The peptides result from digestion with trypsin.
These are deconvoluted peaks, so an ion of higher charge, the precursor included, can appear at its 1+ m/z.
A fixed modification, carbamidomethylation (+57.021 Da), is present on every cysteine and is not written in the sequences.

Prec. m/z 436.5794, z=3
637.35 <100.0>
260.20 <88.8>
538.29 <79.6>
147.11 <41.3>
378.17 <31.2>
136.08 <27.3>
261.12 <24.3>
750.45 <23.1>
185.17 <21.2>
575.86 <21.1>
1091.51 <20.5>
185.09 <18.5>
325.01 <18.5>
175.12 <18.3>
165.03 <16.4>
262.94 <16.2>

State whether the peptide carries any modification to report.
No, none.

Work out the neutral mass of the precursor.
Neutral mass: 1306.716 Da; formula: (m/z − 1.00728) × 3.

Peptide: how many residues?
It contains 11 residues.

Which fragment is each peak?
Imm-Y 136.08; y1 147.11; internal-PS 185.09; y2 260.20; b2 261.12; internal-VYD 378.17; y4 538.29; y5 637.35; y6 750.45

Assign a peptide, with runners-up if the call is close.
YPPSIIVYDLK (prob. 0.99)